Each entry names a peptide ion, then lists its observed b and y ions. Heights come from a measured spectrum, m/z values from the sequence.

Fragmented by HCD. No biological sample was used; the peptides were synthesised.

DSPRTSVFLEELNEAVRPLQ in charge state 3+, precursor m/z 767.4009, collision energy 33
-----
147.08 / 529 = y1
203.07 / 60 = b2
260.16 / 130 = y2
357.21 / 340 = y3
445.72 / 210 = b8^2
502.26 / 200 = b9^2
513.31 / 989 = y4
566.79 / 220 = b10^2
612.38 / 579 = y5
631.31 / 170 = b11^2
683.42 / 889 = y6
687.85 / 80 = b12^2
743.37 / 480 = b7
809.39 / 250 = b14^2
812.46 / 589 = y7
890.44 / 999 = b8
926.51 / 899 = y8
972.49 / 589 = b17^2
1003.52 / 629 = b9
1039.59 / 250 = y9
1077.56 / 80 = b19^2
1132.56 / 350 = b10
1168.63 / 160 = y10
1261.61 / 430 = b11
1297.67 / 100 = y11
1374.69 / 100 = b12
-----

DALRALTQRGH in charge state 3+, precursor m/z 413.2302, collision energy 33
-----
156.08 / 999 = y1
187.07 / 120 = b2
213.10 / 90 = y2
228.63 / 50 = b4^2
249.13 / 10 = y4^2
264.15 / 20 = b5^2
299.66 / 100 = y5^2
300.16 / 30 = b3
356.20 / 30 = y6^2
391.72 / 30 = y7^2
456.26 / 100 = b4
469.77 / 120 = y8^2
497.26 / 190 = y4
513.30 / 70 = b9^2
526.31 / 430 = y9^2
527.29 / 220 = b5
541.81 / 90 = b10^2
561.83 / 170 = y10^2
598.31 / 280 = y5
640.38 / 100 = b6
711.39 / 20 = y6
741.43 / 10 = b7
782.43 / 30 = y7
-----

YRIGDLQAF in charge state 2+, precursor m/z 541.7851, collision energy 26
-----
166.09 / 909 = y1
237.12 / 819 = y2
320.17 / 100 = b2
359.70 / 120 = b6^2
365.18 / 40 = y3
423.73 / 629 = b7^2
433.26 / 20 = b3
459.25 / 470 = b8^2
478.27 / 10 = y4
490.28 / 20 = b4
605.30 / 210 = b5
718.39 / 300 = b6
763.40 / 30 = y7
846.45 / 999 = b7
917.48 / 519 = b8
-----

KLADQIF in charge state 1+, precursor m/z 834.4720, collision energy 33
-----
166.09 / 105 = y1
242.19 / 163 = b2
313.22 / 360 = b3
428.25 / 546 = b4
556.31 / 465 = b5
669.39 / 999 = b6
-----

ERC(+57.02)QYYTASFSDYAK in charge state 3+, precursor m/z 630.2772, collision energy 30
-----
147.11 / 160 = y1
218.15 / 150 = y2
286.15 / 20 = b2
287.62 / 60 = b4^2
369.16 / 140 = b5^2
381.21 / 260 = y3
446.18 / 110 = b3
450.69 / 40 = b6^2
496.24 / 140 = y4
501.21 / 140 = b7^2
536.73 / 60 = b8^2
574.24 / 539 = b4
583.27 / 440 = y5
730.34 / 480 = y6
737.30 / 999 = b5
817.37 / 959 = y7
888.41 / 599 = y8
900.37 / 360 = b6
989.46 / 599 = y9
1001.41 / 120 = b7
1072.45 / 80 = b8
1152.52 / 100 = y10
1159.48 / 30 = b9
-----

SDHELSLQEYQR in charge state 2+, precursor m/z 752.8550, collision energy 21
-----
175.12 / 70 = y1
303.18 / 70 = y2
340.13 / 170 = b3
466.24 / 110 = y3
469.17 / 350 = b4
582.25 / 440 = b5
595.28 / 150 = y4
651.83 / 999 = y10^2
669.28 / 140 = b6
709.34 / 20 = y11^2
723.34 / 290 = y5
782.37 / 80 = b7
836.43 / 180 = y6
910.43 / 120 = b8
923.46 / 589 = y7
1036.54 / 390 = y8
1039.47 / 120 = b9
1165.58 / 220 = y9
1202.53 / 30 = b10
1330.59 / 70 = b11
-----

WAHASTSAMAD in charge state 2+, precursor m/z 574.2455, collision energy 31
-----
134.04 / 310 = y1
205.08 / 759 = y2
336.12 / 50 = y3
395.18 / 100 = b3
406.69 / 140 = b8^2
466.22 / 110 = b4
553.25 / 80 = b5
654.30 / 100 = b6
741.33 / 120 = b7
812.37 / 999 = b8
943.41 / 470 = b9
-----

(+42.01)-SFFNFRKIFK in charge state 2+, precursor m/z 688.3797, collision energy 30
-----
147.11 / 380 = y1
277.12 / 160 = b2
294.18 / 999 = y2
407.27 / 150 = y3
419.77 / 10 = y6^2
424.19 / 130 = b3
476.79 / 80 = y7^2
485.25 / 10 = b7^2
535.36 / 70 = y4
538.23 / 40 = b4
541.79 / 380 = b8^2
550.32 / 250 = y8^2
615.33 / 350 = b9^2
623.86 / 320 = y9^2
685.30 / 40 = b5
691.46 / 120 = y5
838.53 / 120 = y6
841.40 / 90 = b6
952.57 / 290 = y7
969.49 / 290 = b7
1082.58 / 500 = b8
1099.64 / 150 = y8
1229.65 / 230 = b9
1246.71 / 30 = y9
-----

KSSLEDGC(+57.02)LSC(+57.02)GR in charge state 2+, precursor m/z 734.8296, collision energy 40
-----
175.12 / 952 = y1
216.13 / 93 = b2
232.14 / 116 = y2
303.17 / 46 = b3
392.17 / 70 = y3
479.20 / 232 = y4
592.29 / 116 = y5
752.32 / 93 = y6
809.34 / 999 = y7
924.37 / 465 = y8
1053.41 / 349 = y9
1166.49 / 139 = y10
1253.52 / 256 = y11
-----

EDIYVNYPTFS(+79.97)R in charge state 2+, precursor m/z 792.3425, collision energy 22
-----
175.12 / 50 = y1
245.08 / 220 = b2
342.12 / 60 = y2
358.16 / 340 = b3
489.19 / 30 = y3
521.22 / 340 = b4
613.77 / 110 = y9^2
620.29 / 360 = b5
670.31 / 60 = y10^2
687.29 / 999 = y5
734.34 / 240 = b6
850.35 / 380 = y6
897.40 / 340 = b7
964.39 / 959 = y7
1063.46 / 509 = y8
1226.52 / 290 = y9
-----

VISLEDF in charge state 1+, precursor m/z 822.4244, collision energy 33
-----
166.09 / 451 = y1
213.16 / 849 = b2
281.11 / 398 = y2
300.19 / 999 = b3
410.16 / 172 = y3
413.28 / 107 = b4
523.24 / 64 = y4
542.32 / 86 = b5
610.27 / 43 = y5
657.35 / 54 = b6
-----

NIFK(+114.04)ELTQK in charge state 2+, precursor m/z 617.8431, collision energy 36
-----
147.11 / 200 = y1
228.13 / 390 = b2
275.17 / 120 = y2
375.20 / 80 = b3
376.22 / 380 = y3
430.75 / 30 = y6^2
480.76 / 20 = b7^2
489.30 / 270 = y4
504.28 / 200 = y7^2
560.82 / 40 = y8^2
618.35 / 539 = y5
860.48 / 460 = y6
1007.55 / 999 = y7
1120.64 / 40 = y8
-----

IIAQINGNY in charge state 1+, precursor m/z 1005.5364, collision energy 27
-----
227.18 / 400 = b2
296.12 / 50 = y2
298.21 / 120 = b3
426.27 / 999 = b4
467.19 / 80 = y4
539.36 / 350 = b5
580.27 / 230 = y5
653.40 / 130 = b6
708.33 / 80 = y6
710.42 / 110 = b7
779.37 / 60 = y7
-----